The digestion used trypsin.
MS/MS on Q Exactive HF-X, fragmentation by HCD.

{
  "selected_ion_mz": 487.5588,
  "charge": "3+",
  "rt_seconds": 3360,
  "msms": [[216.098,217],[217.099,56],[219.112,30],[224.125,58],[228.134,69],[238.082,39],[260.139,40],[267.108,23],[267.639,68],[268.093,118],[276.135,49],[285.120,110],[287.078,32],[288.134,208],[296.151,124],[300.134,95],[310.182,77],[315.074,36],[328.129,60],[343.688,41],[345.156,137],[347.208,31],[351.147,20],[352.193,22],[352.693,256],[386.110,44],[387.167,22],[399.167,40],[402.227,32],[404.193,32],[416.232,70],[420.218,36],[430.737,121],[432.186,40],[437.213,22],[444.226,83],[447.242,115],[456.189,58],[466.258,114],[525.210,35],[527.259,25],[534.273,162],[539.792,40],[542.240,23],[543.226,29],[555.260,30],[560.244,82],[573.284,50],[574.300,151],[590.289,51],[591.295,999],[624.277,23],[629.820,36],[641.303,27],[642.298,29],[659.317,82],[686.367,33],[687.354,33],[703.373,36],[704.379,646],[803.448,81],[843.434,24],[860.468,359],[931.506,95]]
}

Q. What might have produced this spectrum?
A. SQS[Phospho]FAGVLGSHER[Label:13C(6)] (prob. 0.99)

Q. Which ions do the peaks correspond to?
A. 216.098 = b2+, 219.112 = int. FA, 224.125 = y3++, 228.134 = int. AGV, 267.108 = int. HE, 267.639 = y4++, 276.135 = int. FAG, 285.120 = b3-H3PO4+, 287.078 = int. S[Phospho]F-CO, 296.151 = y5++, 310.182 = y2+, 315.074 = int. S[Phospho]F, 343.688 = y6-H2O++, 352.693 = y6++, 386.110 = int. S[Phospho]FA, 402.227 = y7++, 430.737 = y8++, 432.186 = b4-H3PO4+, 447.242 = y3+, 466.258 = y9++, 527.259 = b11-H3PO4++, 534.273 = y4+, 539.792 = y10++, 560.244 = b6-H3PO4+, 573.284 = y5-H2O+, 574.300 = y11-H3PO4++, 591.295 = y5+, 659.317 = b7-H3PO4+, 686.367 = y6-H2O+, 687.354 = y6-NH3+, 704.379 = y6+, 803.448 = y7+, 843.434 = y8-NH3+, 860.468 = y8+, 931.506 = y9+

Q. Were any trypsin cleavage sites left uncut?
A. No, none.

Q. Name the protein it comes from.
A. Rho family-interacting cell polarization regulator 1 (RIPOR1, Q6ZS17), residues 20 to 32.